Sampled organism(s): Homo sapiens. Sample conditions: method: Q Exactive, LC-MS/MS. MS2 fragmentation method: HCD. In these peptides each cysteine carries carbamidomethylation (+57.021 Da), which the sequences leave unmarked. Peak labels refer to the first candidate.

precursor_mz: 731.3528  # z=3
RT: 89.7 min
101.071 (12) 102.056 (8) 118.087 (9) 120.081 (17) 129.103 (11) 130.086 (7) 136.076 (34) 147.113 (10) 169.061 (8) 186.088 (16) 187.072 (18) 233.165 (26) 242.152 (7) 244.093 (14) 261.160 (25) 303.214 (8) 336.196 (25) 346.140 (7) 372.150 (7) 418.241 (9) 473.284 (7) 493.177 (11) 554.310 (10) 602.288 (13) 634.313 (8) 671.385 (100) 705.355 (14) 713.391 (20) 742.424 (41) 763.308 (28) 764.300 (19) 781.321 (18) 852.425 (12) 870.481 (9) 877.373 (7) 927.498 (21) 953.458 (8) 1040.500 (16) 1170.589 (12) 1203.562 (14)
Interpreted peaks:
immonium Q 101.07
a1 102.06
y1 118.09
immonium Y 136.08
int. GE-H2O 169.06
int. QG 186.09
int. GE 187.07
int. LQ 242.15
int. GGE 244.09
y6++ 336.20
b3-H2O 346.14
int. QGGE 372.15
y4 473.28
b4-H2O 493.18
int. PTRQA 554.31
y6 671.39
y7 742.42
b7-H2O 763.31
b7-NH3 764.30
b7 781.32
y8 870.48
b8-NH3 877.37
y9 927.50
y12 1170.59
Best hit: EAYM[+15.9949]GNVLQGGEGQAPTRQAV
Assignment confidence: 0.90
PTMs: oxidation on M4
Monoisotopic mass: 2191.0328 Da
Precursor error: +1.7 ppm
Bond coverage: 8 of 20
Protein: Acetyl-CoA acetyltransferase, mitochondrial (ACAT1, P24752)
Measured neutral mass: 2191.037 Da